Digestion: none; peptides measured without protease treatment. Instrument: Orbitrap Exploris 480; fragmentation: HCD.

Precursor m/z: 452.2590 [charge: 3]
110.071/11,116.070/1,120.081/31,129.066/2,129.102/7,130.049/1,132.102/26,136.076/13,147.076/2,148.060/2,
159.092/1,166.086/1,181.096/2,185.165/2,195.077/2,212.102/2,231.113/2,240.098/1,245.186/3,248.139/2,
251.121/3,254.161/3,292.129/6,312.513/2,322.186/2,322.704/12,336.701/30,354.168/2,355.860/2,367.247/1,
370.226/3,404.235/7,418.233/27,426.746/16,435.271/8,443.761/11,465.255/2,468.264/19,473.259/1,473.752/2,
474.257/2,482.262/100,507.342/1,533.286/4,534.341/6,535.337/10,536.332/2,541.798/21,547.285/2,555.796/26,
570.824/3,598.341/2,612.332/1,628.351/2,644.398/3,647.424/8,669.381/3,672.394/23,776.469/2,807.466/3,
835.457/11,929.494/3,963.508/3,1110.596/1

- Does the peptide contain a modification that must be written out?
  No, nothing to report.

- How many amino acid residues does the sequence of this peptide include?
  11 residues long.

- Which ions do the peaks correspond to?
  y1 (132.102); y2 (245.186); b2 (254.161); b3 (367.247); b5 (535.337); b6 (672.394); b6²⁺ (336.701); b7 (835.457); b7²⁺ (418.233); b8 (963.508); b8²⁺ (482.262); b9²⁺ (555.796); b10²⁺ (612.332); b8-H2O²⁺ (473.259); b8-NH3²⁺ (473.752); b9-NH3²⁺ (547.285); a5 (507.342); a6 (644.398); a7 (807.466); YQ internal (292.129); imm(H) (110.071); imm(F) (120.081); imm(Y) (136.076); b8-NH3²⁺ M+1 (474.257)

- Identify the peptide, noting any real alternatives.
  1. PRLPAHYQFLL (prob. 99%)

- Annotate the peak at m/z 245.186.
  m/z 245.186: y2, the last 2 residues (LL), charge 1+.

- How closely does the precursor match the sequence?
  Theoretical m/z = 452.2592, thus error = -0.4 ppm.